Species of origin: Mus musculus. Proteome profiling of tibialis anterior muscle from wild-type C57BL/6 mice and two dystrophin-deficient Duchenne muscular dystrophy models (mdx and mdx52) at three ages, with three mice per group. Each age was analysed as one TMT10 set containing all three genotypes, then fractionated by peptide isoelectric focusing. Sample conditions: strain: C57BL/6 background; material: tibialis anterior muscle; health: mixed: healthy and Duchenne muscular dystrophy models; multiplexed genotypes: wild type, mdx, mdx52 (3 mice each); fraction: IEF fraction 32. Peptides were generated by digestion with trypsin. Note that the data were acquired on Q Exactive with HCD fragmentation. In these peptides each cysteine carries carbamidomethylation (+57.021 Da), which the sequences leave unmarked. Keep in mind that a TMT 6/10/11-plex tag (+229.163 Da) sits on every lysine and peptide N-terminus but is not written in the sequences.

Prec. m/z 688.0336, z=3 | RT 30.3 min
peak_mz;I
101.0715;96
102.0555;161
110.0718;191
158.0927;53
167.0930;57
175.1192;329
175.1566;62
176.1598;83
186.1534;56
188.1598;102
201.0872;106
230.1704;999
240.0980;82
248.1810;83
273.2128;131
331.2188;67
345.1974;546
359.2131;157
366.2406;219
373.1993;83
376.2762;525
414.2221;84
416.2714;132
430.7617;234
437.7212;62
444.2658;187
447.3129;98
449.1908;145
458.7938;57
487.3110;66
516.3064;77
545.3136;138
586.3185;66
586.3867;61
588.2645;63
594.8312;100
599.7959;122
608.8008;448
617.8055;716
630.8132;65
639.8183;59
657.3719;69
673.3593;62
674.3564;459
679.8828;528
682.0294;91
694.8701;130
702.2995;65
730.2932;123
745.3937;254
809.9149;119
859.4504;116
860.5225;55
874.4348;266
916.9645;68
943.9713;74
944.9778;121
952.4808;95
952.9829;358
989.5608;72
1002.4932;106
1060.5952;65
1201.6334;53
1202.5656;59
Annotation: 101.0715 (Imm-Q); 102.0555 (Imm-E); 158.0927 (y1-NH3+); 175.1192 (y1+); 230.1704 (tag ion); 345.1974 (b1+); 366.2406 (y4++); 416.2714 (a2+); 430.7617 (y5++); 444.2658 (b2+); 545.3136 (b3+); 586.3185 (y8-NH3++); 586.3867 (y3-NH3+); 594.8312 (y8++); 674.3564 (b4+); 682.0294 (precursor-H2O+++); 694.8701 (y10++); 745.3937 (b5+); 809.9149 (y12++); 859.4504 (y13++); 860.5225 (y5+); 874.4348 (b6+); 989.5608 (y6+); 1002.4932 (b7+); 1060.5952 (y7+); 1202.5656 (b9+)
Rank 1: DVTEAEQAEEQAKR
Estimated confidence: very strong
Mods: only the fixed ones
Mass error: +2.2 ppm
Intensity explained: 48%
Bond coverage: 11 of 13
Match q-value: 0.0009
Species: Mus musculus
Neutral mass: 2061.079 Da
Residues whose order the peaks leave open: Q11-K13